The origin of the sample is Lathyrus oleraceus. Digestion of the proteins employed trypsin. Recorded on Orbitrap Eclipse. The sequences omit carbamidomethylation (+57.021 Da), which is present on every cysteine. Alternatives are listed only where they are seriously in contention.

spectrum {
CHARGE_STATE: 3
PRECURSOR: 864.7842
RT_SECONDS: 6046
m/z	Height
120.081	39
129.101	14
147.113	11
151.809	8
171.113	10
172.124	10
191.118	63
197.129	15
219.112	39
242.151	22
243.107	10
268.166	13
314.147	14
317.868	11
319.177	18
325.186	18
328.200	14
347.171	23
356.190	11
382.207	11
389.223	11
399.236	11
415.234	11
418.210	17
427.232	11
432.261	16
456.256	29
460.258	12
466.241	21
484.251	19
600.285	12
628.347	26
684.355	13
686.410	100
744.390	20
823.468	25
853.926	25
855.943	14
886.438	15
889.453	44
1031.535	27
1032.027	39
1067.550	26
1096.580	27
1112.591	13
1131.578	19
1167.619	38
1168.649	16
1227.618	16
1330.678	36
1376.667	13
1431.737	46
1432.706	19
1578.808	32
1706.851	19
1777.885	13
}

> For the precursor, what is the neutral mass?
It is 2591.331 Da, since (m/z − 1.00728) × 3 gives that value.

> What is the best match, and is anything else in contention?
AFIGAAGGGIAGAFTYACLHPLDTIK
Certainty: confident
Other candidates: none

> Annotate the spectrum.
y6 (686.410) | a2 (191.118) | y12 (1431.737) | y16^2 (889.453) | b2 (219.112) | imm. F (120.081) | y10 (1167.619) | y11 (1330.678) | y13 (1578.808) | y9 (1096.580) | y20^2 (1031.535) | y7 (823.468) | y15^2 (853.926) | internal AGAF (347.171) | internal IGA (242.151) | y15 (1706.851) | a5 (432.261) | y1-H2O (129.101) | y16 (1777.885) | b9-H2O (684.355) | b5 (460.258) | b4 (389.223) | y1 (147.113) | y3-H2O^2 (172.124) | internal IG (171.113) | internal AGGG (243.107)

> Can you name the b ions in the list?
b2, b4 and b5.